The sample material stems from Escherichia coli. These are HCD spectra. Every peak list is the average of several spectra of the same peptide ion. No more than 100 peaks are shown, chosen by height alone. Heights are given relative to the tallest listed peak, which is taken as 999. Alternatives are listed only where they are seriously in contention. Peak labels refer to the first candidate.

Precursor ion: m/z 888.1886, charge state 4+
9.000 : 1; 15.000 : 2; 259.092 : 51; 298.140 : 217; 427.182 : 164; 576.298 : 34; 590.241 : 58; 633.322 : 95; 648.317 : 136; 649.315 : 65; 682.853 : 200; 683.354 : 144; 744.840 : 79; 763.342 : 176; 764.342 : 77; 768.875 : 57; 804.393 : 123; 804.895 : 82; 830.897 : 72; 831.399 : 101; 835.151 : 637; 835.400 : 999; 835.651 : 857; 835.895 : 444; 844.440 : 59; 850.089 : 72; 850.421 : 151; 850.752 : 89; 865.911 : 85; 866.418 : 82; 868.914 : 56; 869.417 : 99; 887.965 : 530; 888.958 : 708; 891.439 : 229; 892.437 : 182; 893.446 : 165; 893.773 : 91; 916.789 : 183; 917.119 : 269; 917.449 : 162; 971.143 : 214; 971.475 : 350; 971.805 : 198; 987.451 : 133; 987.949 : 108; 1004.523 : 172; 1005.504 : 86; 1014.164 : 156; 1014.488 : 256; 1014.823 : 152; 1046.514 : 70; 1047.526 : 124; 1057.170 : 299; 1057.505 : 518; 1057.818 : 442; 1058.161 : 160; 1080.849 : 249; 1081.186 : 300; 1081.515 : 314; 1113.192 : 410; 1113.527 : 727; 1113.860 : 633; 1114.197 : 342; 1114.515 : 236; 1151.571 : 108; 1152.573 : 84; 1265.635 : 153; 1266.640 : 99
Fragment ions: 648.32 = y4, 763.34 = y5, 891.44 = y6, 1004.52 = y7, 576.30 = y8^2, 1265.64 = y9, 633.32 = y9^2, 682.85 = y10^2, 768.88 = y12^2, 804.39 = y13^2, 868.91 = y14^2, 850.09 = y20^3, 916.79 = y22^3, 971.14 = y23^3, 1014.16 = y24^3, 1057.17 = y25^3, 1080.85 = y26^3, 1113.19 = y27^3, 835.15 = y27^4, 298.14 = int PAE, 427.18 = int PAEE, 590.24 = int PAEEY, 649.32 = y4 isotope, 683.35 = y10^2 isotope, 764.34 = y5 isotope, 804.90 = y13^2 isotope, 835.40 = y27^4 isotope, 835.65 = y27^4 2nd isotope, 835.90 = y27^4 3rd isotope, 850.42 = y20^3 isotope, 850.75 = y20^3 2nd isotope, 869.42 = y14^2 isotope, 892.44 = y6 isotope, 893.45 = y6 2nd isotope, 917.12 = y22^3 isotope, 917.45 = y22^3 2nd isotope, 971.48 = y23^3 isotope, 971.81 = y23^3 2nd isotope, 1014.49 = y24^3 isotope, 1014.82 = y24^3 2nd isotope, 1057.51 = y25^3 isotope, 1081.19 = y26^3 isotope, 1081.52 = y26^3 2nd isotope, 1113.53 = y27^3 isotope, 1113.86 = y27^3 2nd isotope, 1114.20 = y27^3 3rd isotope, 1266.64 = y9 isotope
Assignment: VLPAEEYAEIRWDQLEAGDVNFIKDFYYR [99%]
Modifications: none
Chemical formula: C165H237N39O49
Cleavages seen: 17 of 28
Taxon: Escherichia coli